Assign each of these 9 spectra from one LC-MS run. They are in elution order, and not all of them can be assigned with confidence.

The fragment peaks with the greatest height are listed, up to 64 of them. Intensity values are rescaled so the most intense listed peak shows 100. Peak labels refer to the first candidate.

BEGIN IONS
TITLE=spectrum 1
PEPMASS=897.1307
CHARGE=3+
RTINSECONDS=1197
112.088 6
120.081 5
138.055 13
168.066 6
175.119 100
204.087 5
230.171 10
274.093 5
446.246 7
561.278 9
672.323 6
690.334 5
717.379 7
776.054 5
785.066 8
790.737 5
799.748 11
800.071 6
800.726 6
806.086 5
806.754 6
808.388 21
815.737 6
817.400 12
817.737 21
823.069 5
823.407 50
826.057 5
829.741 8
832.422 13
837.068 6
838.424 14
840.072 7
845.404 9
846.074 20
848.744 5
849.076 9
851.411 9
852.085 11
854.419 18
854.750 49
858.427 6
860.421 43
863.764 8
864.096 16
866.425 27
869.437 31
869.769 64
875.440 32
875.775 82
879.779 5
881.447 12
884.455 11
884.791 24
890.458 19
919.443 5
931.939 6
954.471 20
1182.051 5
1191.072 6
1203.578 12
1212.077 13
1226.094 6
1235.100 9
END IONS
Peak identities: nothing assigned
Peptide call: no confident match
Precursor neutral mass: 2688.370 Da

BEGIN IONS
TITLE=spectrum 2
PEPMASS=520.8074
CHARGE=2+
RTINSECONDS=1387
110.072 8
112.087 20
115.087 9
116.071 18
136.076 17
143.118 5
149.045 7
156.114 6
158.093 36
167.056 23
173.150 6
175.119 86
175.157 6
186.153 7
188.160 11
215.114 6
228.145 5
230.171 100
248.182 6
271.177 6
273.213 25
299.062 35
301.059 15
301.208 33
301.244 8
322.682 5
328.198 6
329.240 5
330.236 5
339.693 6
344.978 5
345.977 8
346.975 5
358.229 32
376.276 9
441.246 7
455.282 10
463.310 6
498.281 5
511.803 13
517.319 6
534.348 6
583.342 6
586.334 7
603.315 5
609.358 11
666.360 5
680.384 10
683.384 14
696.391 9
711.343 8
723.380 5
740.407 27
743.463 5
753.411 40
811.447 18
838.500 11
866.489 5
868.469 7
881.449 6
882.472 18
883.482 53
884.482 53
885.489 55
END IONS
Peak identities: nothing assigned
Peptide call: none found
Precursor neutral mass: 1039.600 Da

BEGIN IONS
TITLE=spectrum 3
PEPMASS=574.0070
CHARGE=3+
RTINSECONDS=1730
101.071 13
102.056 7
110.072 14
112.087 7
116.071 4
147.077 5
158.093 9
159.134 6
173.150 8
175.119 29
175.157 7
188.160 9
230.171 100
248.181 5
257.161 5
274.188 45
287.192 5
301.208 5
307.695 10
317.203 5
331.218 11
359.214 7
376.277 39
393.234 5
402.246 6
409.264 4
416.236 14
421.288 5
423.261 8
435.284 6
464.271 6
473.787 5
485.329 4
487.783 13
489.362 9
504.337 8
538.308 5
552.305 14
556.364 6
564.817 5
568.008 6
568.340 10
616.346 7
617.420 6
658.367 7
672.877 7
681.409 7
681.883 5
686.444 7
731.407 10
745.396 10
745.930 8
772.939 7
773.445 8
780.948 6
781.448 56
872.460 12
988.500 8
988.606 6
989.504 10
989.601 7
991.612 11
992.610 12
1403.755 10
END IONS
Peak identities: imm Q 101.071, imm E 102.056, whole tag 230.171, a1 331.218, b1 359.214, y1 376.277, b3 2+ 423.261, b4 2+ 487.783, y2 504.337, b5 2+ 552.305, precursor-H2O 3+ 568.008, precursor-NH3 3+ 568.340, y3 617.420, b7 2+ 672.877, y7 2+ 681.409
Peptide call: (+229.16)-EK(+229.16)EEEIQK(+229.16), 85%
Cleavages seen: 6 of 7
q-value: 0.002
Precursor neutral mass: 1718.999 Da

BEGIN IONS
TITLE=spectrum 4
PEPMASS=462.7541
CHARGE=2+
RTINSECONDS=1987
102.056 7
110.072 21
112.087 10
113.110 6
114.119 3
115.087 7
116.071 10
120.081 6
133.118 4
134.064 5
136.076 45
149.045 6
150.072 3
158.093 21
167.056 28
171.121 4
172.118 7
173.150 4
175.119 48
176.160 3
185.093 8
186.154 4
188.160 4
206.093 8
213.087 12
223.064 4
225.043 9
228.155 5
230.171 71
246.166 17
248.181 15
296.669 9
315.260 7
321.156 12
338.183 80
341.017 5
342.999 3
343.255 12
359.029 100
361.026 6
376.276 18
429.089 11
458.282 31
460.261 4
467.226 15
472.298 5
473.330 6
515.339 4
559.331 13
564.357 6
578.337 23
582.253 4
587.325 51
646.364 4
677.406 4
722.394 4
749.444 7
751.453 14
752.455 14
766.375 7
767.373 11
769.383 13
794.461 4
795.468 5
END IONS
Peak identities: nothing assigned
Peptide call: unidentified
Precursor neutral mass: 923.494 Da

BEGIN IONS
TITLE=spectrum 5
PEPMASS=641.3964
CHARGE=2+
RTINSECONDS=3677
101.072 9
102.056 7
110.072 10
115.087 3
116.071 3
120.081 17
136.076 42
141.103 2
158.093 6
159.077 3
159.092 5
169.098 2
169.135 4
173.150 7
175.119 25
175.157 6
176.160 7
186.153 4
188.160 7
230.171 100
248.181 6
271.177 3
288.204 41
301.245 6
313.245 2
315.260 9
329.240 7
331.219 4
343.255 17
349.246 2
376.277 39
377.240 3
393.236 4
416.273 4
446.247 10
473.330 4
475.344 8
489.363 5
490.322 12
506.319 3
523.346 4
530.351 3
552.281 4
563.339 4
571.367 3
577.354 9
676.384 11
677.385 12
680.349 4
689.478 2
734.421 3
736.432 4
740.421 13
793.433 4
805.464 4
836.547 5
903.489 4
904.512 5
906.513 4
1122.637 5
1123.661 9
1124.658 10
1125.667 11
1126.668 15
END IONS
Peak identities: imm F 120.081, whole tag 230.171, b1 331.219, y1 376.277, b2 446.247, y2 489.363, b4 680.349, y4 689.478, b5 793.433, y5 836.547, b6 906.513
Peptide call: (+229.16)-TDFSLIK(+229.16), 80%
Precursor neutral mass: 1280.778 Da

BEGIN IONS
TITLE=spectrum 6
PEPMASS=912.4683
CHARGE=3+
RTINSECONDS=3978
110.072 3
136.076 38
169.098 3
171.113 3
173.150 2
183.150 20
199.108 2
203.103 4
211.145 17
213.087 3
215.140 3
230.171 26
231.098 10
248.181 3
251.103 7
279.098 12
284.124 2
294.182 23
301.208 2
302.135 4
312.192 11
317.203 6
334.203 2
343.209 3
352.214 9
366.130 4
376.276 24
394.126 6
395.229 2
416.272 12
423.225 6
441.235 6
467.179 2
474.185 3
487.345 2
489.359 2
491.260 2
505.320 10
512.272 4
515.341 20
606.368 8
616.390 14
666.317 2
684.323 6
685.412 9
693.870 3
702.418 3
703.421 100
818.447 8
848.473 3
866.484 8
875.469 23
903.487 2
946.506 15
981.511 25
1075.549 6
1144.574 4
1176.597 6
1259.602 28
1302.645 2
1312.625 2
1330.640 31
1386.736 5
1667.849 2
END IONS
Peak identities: nothing assigned
Peptide call: no confident match
Precursor neutral mass: 2734.383 Da

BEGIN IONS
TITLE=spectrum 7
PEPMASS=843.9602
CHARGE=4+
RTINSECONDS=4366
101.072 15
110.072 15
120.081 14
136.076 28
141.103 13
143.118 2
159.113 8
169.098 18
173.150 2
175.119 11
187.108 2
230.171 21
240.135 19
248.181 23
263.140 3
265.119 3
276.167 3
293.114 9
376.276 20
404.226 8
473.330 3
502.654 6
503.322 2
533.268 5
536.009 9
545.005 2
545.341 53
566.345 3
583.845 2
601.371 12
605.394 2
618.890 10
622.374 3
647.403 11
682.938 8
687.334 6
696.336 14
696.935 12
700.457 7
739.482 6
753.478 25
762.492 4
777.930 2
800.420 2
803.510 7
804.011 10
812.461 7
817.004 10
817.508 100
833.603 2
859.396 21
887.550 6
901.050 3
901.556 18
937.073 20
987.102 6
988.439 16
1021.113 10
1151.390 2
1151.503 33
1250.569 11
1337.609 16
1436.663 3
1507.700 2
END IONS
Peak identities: imm Q 101.072, imm Y 136.076, y1 175.119, whole tag 230.171, int. PAA 240.135, y2 276.167, y3 404.226, y4 533.268, y5 696.336, y6 859.396, y7 988.439, y8 1151.503, y9 1250.569, y10 1337.609, y11 1436.663, y12 1507.700
Peptide call: (+229.16)-IK(+229.16)QEM(+15.99)PVGVLQPAAVSVYEYYEQTR, 90%
Cleavages seen: 12 of 24
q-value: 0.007
Precursor neutral mass: 3371.812 Da

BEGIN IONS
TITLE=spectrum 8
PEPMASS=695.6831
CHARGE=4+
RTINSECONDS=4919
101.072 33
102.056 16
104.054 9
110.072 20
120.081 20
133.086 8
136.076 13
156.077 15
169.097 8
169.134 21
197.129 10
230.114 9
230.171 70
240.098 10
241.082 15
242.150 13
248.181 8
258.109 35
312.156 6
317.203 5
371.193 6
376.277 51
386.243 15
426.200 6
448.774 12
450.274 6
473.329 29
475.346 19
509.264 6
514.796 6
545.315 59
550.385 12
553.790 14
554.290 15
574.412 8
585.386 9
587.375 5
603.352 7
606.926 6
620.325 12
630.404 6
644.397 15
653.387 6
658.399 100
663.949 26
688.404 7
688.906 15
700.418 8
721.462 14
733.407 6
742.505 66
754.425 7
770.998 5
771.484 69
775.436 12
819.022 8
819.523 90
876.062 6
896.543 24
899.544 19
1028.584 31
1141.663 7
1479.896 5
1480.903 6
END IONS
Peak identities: nothing assigned
Peptide call: none found
Precursor neutral mass: 2778.703 Da

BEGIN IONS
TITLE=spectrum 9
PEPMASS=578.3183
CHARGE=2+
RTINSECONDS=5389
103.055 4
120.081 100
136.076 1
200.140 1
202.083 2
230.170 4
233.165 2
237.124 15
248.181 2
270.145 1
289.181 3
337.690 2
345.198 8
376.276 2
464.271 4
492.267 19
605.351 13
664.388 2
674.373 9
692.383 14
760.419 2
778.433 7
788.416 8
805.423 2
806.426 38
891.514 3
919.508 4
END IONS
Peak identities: imm F 120.081, int. SN 202.083, whole tag 230.170, y2 237.124, b1 345.198, a2 464.271, b2 492.267, b3 605.351, a4 664.388, b4-H2O 674.373, b4 692.383, a5 778.433, b5-H2O 788.416, b5 806.426, a6 891.514, b6 919.508
Peptide call: (+229.16)-DFISNIFA, 90%
Cleavages seen: 6 of 7
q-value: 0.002
Precursor neutral mass: 1154.622 Da

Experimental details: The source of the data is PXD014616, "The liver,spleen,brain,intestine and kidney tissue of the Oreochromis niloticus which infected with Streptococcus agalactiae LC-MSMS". In terms of species, the sample is from Oreochromis niloticus niloticus. Conditions of this sample: fraction: 5. Cleavage enzyme: trypsin. MS2 spectra: HCD, acquired on Q Exactive.